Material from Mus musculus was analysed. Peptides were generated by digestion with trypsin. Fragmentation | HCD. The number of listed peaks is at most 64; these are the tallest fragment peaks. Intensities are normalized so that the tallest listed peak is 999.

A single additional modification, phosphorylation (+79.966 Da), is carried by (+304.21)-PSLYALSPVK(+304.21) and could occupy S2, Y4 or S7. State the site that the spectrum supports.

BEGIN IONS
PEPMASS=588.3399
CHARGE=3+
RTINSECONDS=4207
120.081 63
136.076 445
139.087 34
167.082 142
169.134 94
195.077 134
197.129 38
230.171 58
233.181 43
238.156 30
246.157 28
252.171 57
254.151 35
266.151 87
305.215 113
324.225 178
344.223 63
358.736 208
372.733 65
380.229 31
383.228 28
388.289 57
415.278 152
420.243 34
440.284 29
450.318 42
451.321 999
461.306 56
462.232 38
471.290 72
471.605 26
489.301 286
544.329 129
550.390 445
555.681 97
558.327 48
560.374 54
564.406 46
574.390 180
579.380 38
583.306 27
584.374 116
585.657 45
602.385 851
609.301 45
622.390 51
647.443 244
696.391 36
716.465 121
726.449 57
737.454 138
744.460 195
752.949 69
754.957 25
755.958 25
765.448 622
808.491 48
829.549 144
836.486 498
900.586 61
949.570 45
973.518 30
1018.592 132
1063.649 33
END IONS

Site = S7; peptide = (+304.21)-PSLYALS(+79.97)PVK(+304.21). Ion(s) b_4 at 765.448, b_5 at 836.486 and b_6 at 949.570: match for S7, no match for Y4. Supporting ion data: b_3 at 602.385, b_4 at 765.448 and b_5 at 836.486. Fit: S7, not S2.

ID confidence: high
Labelled peaks: immonium Y 136.076, int. PV-CO 169.134, int. PV 197.129, intact tag 305.215, y_3²⁺ 324.225, y_4-H3PO4²⁺ 358.736, y_5-H3PO4²⁺ 415.278, y_1 451.321, a_2 461.306, b_2-H2O 471.290, b_2 489.301, y_2 550.390, parent-H3PO4³⁺ 555.681, a_3 574.390, b_3-H2O 584.374, b_3 602.385, y_3 647.443, y_4-H3PO4 716.465, a_4 737.454, b_4 765.448, a_5 808.491, y_5-H3PO4 829.549, b_5 836.486, y_6-H3PO4 900.586, b_6 949.570, b_7-H3PO4 1018.592, y_7-H3PO4 1063.649